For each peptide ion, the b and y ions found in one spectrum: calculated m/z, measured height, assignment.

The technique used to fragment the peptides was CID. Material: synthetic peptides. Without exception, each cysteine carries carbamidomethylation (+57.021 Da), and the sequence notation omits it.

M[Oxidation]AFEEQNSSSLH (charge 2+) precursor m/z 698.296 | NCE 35
219.080 : 13 [b2], 269.161 : 3 [y2]
356.193 : 14 [y3], 366.148 : 41 [b3]
443.225 : 22 [y4], 451.204 : 2 [y8^2]
495.191 : 24 [b4], 515.725 : 3 [y9^2]
530.257 : 32 [y5], 589.260 : 29 [y10^2]
624.233 : 23 [b5], 644.300 : 47 [y6]
752.292 : 17 [b6], 772.358 : 36 [y7]
866.335 : 17 [b7], 901.401 : 76 [y8]
953.367 : 13 [b8], 1030.444 : 100 [y9]
1040.399 : 10 [b9], 1127.431 : 2 [b10]
1177.512 : 63 [y10], 1240.515 : 8 [b11]
1248.549 : 5 [y11]

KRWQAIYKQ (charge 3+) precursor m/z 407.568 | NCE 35
143.105 : 1 [b2^2], 147.076 : 43 [y1]
219.621 : 2 [y3^2], 236.145 : 3 [b3^2]
275.171 : 8 [y2], 276.163 : 9 [y4^2]
285.203 : 5 [b2], 300.174 : 1 [b4^2]
311.682 : 2 [y5^2], 335.693 : 5 [b5^2]
375.711 : 2 [y6^2], 392.235 : 13 [b6^2]
438.235 : 54 [y3], 468.751 : 11 [y7^2]
471.283 : 4 [b3], 473.767 : 24 [b7^2]
537.814 : 100 [b8^2], 546.801 : 47 [y8^2]
551.319 : 26 [y4], 599.341 : 4 [b4]
622.356 : 21 [y5], 670.378 : 3 [b5]
750.414 : 1 [y6], 783.462 : 11 [b6]
936.494 : 1 [y7], 946.526 : 12 [b7]

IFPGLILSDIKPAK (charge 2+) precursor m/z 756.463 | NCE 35
218.150 : 1 [y2], 261.160 : 1 [b2]
315.203 : 5 [y3], 358.213 : 1 [b3]
415.234 : 1 [b4], 436.266 : 1 [y8^2]
443.298 : 1 [y4], 492.808 : 1 [y9^2]
528.318 : 3 [b5], 549.350 : 1 [y10^2]
556.382 : 6 [y5], 577.861 : 1 [y11^2]
599.366 : 1 [b11^2], 626.387 : 100 [y12^2]
641.402 : 5 [b6], 671.409 : 4 [y6]
683.411 : 1 [b13^2], 699.921 : 6 [y13^2]
758.441 : 1 [y7], 841.518 : 1 [b8]
871.525 : 10 [y8], 956.545 : 4 [b9]
984.609 : 6 [y9], 1069.629 : 4 [b10]
1097.693 : 1 [y10], 1154.714 : 2 [y11]
1197.724 : 2 [b11], 1251.767 : 8 [y12]
1294.777 : 1 [b12], 1365.814 : 1 [b13]
1398.836 : 1 [y13]

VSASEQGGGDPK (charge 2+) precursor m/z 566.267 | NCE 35
187.108 : 5 [b2], 244.166 : 58 [y2]
258.145 : 1 [b3], 345.177 : 2 [b4]
359.193 : 3 [y3], 416.214 : 4 [y4]
473.217 : 32 [y10^2], 473.235 : 32 [y5]
474.219 : 7 [b5], 516.733 : 8 [y11^2]
530.257 : 19 [y6], 602.278 : 7 [b6]
658.315 : 19 [y7], 659.299 : 9 [b7]
716.321 : 1 [b8], 773.342 : 1 [b9]
787.358 : 15 [y8], 874.390 : 18 [y9]
888.369 : 100 [b10], 945.427 : 26 [y10]
985.422 : 1 [b11], 1032.459 : 8 [y11]

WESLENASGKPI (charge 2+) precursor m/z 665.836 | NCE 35
229.155 : 64 [y2], 316.129 : 26 [b2]
357.250 : 5 [y3], 403.161 : 8 [b3]
408.217 : 1 [y8^2], 414.271 : 12 [y4]
501.303 : 27 [y5], 508.275 : 1 [y10^2]
516.245 : 3 [b4], 572.340 : 17 [y6]
600.288 : 12 [b11^2], 645.288 : 7 [b5]
686.383 : 20 [y7], 759.331 : 3 [b6]
815.426 : 20 [y8], 830.368 : 9 [b7]
917.400 : 7 [b8], 928.510 : 10 [y9]
974.421 : 5 [b9], 1015.542 : 82 [y10]
1102.516 : 100 [b10], 1144.584 : 4 [y11]
1199.569 : 1 [b11]

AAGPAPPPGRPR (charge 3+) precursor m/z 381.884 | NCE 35
143.081 : 17 [b2], 175.119 : 1 [y1]
200.103 : 11 [b3], 214.640 : 1 [y3^2]
243.151 : 1 [y4^2], 272.172 : 1 [y2]
291.677 : 2 [y5^2], 297.156 : 2 [b4]
340.204 : 3 [y6^2], 368.193 : 16 [b5]
388.730 : 36 [y7^2], 424.248 : 14 [y8^2]
428.273 : 1 [y3], 436.741 : 1 [b10^2]
465.246 : 2 [b6], 472.775 : 40 [y9^2]
485.267 : 1 [b11^2], 485.294 : 1 [y4]
501.286 : 100 [y10^2], 536.804 : 5 [y11^2]
582.347 : 2 [y5], 679.400 : 1 [y6]

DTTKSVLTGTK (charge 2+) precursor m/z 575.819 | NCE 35
217.082 : 4 [b2], 248.160 : 3 [y2]
260.160 : 2 [y5^2], 267.132 : 1 [b5^2]
305.182 : 9 [y3], 318.130 : 2 [b3]
353.211 : 1 [y7^2], 373.208 : 3 [b7^2]
406.230 : 16 [y4], 417.258 : 9 [y8^2]
423.732 : 2 [b8^2], 446.225 : 5 [b4]
452.243 : 3 [b9^2], 467.782 : 31 [y9^2]
502.767 : 4 [b10^2], 518.306 : 67 [y10^2]
519.314 : 50 [y5], 533.257 : 13 [b5]
618.382 : 21 [y6], 632.325 : 4 [b6]
705.414 : 100 [y7], 745.409 : 6 [b7]
833.509 : 26 [y8], 846.457 : 4 [b8]
903.478 : 3 [b9], 934.557 : 13 [y9]
1004.526 : 8 [b10], 1035.604 : 1 [y10]

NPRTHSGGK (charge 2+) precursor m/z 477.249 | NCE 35
147.113 : 4 [y1], 204.134 : 5 [y2]
212.103 : 4 [b2], 235.130 : 2 [b4^2]
243.127 : 2 [y5^2], 261.156 : 9 [y3]
293.651 : 1 [y6^2], 303.659 : 2 [b5^2]
347.175 : 5 [b6^2], 348.188 : 12 [y4]
368.204 : 7 [b3], 371.701 : 5 [y7^2]
375.686 : 3 [b7^2], 404.196 : 14 [b8^2]
420.228 : 13 [y8^2], 469.252 : 100 [b4]
485.247 : 1 [y5], 586.294 : 4 [y6]
606.311 : 17 [b5], 693.343 : 8 [b6]
742.395 : 2 [y7], 750.364 : 4 [b7]
807.386 : 7 [b8], 839.448 : 2 [y8]

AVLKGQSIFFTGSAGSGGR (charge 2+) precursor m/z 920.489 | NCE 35
284.197 : 2 [b3], 289.162 : 2 [y3]
375.180 : 6 [y9^2], 376.194 : 1 [y4]
412.292 : 2 [b4], 433.215 : 14 [y5]
469.313 : 8 [b5], 504.252 : 12 [y6]
522.249 : 1 [y11^2], 546.316 : 2 [b10^2]
591.284 : 13 [y7], 597.372 : 12 [b6]
625.351 : 2 [b12^2], 648.306 : 25 [y8]
684.404 : 9 [b7], 686.336 : 5 [y14^2]
714.847 : 7 [y15^2], 749.354 : 47 [y9]
776.412 : 4 [b16^2], 778.894 : 64 [y16^2]
797.488 : 30 [b8], 833.433 : 8 [b18^2]
896.422 : 48 [y10], 944.556 : 15 [b9]
1043.490 : 97 [y11], 1091.625 : 17 [b10]
1156.575 : 28 [y12], 1192.672 : 10 [b11]
1243.607 : 51 [y13], 1249.694 : 4 [b12]
1336.726 : 3 [b13], 1371.665 : 16 [y14]
1407.763 : 7 [b14], 1428.687 : 100 [y15]
1464.785 : 3 [b15], 1551.817 : 4 [b16]
1556.782 : 6 [y16], 1665.859 : 3 [b18]

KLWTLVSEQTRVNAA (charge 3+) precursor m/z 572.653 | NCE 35
161.092 : 1 [y2], 242.186 : 1 [b2]
265.160 : 1 [b4^2], 275.135 : 3 [y3]
316.180 : 1 [y6^2], 321.702 : 1 [b5^2]
371.237 : 5 [b6^2], 374.203 : 5 [y4]
380.209 : 2 [y7^2], 414.753 : 2 [b7^2]
428.266 : 2 [b3], 444.730 : 2 [y8^2]
488.246 : 8 [y9^2], 529.313 : 3 [b4]
530.305 : 6 [y5], 537.781 : 6 [y10^2]
543.303 : 100 [b9^2], 593.827 : 3 [b10^2]
594.323 : 3 [y11^2], 631.352 : 7 [y6]
642.397 : 6 [b5], 644.846 : 1 [y12^2]
671.878 : 20 [b11^2], 721.412 : 36 [b12^2]
737.886 : 1 [y13^2], 741.466 : 14 [b6]
759.411 : 5 [y7], 778.433 : 23 [b13^2]
794.428 : 1 [y14^2], 813.952 : 57 [b14^2]
828.498 : 2 [b7], 888.453 : 1 [y8]
957.540 : 3 [b8], 975.485 : 2 [y9]
1074.554 : 1 [y10], 1085.599 : 1 [b9]

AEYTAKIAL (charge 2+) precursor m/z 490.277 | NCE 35
201.087 : 37 [b2], 203.139 : 11 [y2]
258.181 : 1 [y5^2], 316.223 : 4 [y3]
332.669 : 1 [b6^2], 364.150 : 15 [b3]
390.237 : 33 [y7^2], 424.729 : 17 [b8^2]
444.318 : 15 [y4], 454.758 : 2 [y8^2]
465.198 : 13 [b4], 515.355 : 28 [y5]
536.235 : 9 [b5], 616.403 : 40 [y6]
664.330 : 5 [b6], 777.414 : 24 [b7]
779.466 : 100 [y7], 848.451 : 46 [b8]
908.509 : 1 [y8]